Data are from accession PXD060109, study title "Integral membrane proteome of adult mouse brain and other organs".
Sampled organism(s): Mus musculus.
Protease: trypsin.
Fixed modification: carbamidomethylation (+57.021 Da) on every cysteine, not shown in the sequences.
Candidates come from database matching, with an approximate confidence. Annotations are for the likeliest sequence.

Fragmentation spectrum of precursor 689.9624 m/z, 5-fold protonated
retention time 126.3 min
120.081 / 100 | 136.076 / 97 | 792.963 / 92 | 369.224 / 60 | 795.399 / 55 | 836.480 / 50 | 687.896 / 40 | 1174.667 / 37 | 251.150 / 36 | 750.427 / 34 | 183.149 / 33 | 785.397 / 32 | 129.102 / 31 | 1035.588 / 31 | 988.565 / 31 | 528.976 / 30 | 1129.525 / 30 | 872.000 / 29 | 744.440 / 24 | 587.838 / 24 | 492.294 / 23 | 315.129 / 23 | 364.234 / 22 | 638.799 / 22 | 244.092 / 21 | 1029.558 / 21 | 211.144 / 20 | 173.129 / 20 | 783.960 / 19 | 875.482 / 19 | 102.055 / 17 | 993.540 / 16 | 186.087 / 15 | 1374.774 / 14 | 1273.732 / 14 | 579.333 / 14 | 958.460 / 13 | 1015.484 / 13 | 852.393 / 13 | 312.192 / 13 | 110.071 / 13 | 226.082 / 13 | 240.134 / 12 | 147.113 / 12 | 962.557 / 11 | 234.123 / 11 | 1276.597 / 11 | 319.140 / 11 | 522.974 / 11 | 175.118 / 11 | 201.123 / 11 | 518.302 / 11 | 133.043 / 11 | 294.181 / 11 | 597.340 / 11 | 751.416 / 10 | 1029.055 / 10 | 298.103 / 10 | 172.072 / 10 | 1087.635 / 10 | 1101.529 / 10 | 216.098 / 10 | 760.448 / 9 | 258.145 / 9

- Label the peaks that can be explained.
  102.06 -> imm(E) | 110.07 -> imm(H) | 120.08 -> imm(F) | 129.10 -> y1-H2O | 136.08 -> imm(Y) | 147.11 -> y1 | 172.07 -> int GN | 173.13 -> int TV-CO | 183.15 -> int PL-CO | 186.09 -> int AN | 201.12 -> int TV | 211.14 -> int PL | 216.10 -> int QS | 226.08 -> int NE-H2O | 244.09 -> int NE | 251.15 -> b2 | 258.15 -> y2-H2O | 294.18 -> int PLT-H2O | 312.19 -> int PLT | 315.13 -> int ANE | 319.14 -> int GNF | 364.23 -> b3 | 492.29 -> b4 | 528.98 -> y14³⁺ | 587.84 -> y10²⁺ | 638.80 -> b11²⁺ | 687.90 -> y12²⁺ | 744.44 -> y13²⁺ | 760.45 -> y6 | 783.96 -> y14-H2O²⁺ | 792.96 -> y14²⁺ | 795.40 -> b7 | 836.48 -> y15²⁺ | 852.39 -> b15²⁺ | 872.00 -> y16²⁺ | 875.48 -> y7 | 958.46 -> b8 | 988.57 -> y8 | 993.54 -> y18²⁺ | 1015.48 -> b9 | 1029.06 -> y19²⁺ | 1029.56 -> y19²⁺+i | 1087.64 -> y9 | 1101.53 -> a10 | 1129.53 -> b10 | 1174.67 -> y10 | 1273.73 -> y11 | 1276.60 -> b11 | 1374.77 -> y12

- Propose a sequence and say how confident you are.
    LHLQSTDYGNFLANEASPLTVSVIDDKLKEK | 0.99

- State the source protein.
  V-type proton ATPase subunit d 1 (Atp6v0d1, P51863), residues 47 to 77.

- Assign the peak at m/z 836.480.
  m/z 836.480 is due to y15²⁺, that is, the last 15 residues (SPLTVSVIDDKLKEK), charge 2+.

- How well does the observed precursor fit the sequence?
  The error is -0.6 ppm relative to the theoretical m/z of 689.9628.

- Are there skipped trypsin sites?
  Count: 2. Location: after K27 and K29.